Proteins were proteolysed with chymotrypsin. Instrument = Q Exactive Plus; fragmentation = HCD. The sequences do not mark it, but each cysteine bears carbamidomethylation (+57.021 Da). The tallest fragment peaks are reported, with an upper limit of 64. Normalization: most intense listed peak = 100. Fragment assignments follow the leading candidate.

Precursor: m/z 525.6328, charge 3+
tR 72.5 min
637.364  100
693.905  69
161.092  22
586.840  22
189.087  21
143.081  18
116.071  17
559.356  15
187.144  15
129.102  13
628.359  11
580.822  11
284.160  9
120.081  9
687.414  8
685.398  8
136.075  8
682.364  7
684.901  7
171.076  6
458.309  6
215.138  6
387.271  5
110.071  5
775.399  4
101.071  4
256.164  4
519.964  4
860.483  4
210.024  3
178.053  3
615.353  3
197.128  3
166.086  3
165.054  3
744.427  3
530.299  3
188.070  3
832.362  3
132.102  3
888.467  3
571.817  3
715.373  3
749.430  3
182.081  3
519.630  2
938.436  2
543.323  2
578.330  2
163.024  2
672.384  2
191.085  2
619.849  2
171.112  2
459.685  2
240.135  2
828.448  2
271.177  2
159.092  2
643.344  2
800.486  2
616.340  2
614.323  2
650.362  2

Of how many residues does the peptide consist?
14 residues.

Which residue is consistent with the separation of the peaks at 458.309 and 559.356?
A gap of 101.047 fits threonine (T), residue mass 101.048.

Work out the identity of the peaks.
132.102 [y1 +L]; 387.271 [y3 +VR]; 458.309 [y4 +A]; 559.356 [y5 +T]; 687.414 [y6 +Q]; 543.323 [y9++ +REI]; 586.840 [y10++ +S]; 637.364 [y11++ +T]; 693.905 [y12++ +I]; 744.427 [y13++ +T]; 189.087 [b2 +ST]; 775.399 [b7]; 271.177 [y2-NH3]; 578.330 [y10-NH3++]; 628.359 [y11-H2O++]; 684.901 [y12-H2O++]; 685.398 [y12-NH3++]; 171.076 [b2-H2O]; 284.160 [b3-H2O]; 161.092 [a2]; 519.630 [prec-H2O+++]; 171.112 [int AV]; 187.144 [int TI-CO]; 197.128 [int TI-H2O]; 215.138 [int TI]; 101.071 [Imm-Q]; 519.964 [prec-H2O+++ iso1]

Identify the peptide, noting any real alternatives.
STITSREIQTAVRL
Confidence: 99%

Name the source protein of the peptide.
Histone H2B type 1-D (H2BC5, P58876), residues 88 to 101 (not unique: other genes encoding it, 12).

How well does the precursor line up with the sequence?
That is an error of -1.4 ppm, since the calculated m/z is 525.6335.

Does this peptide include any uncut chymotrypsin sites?
None present.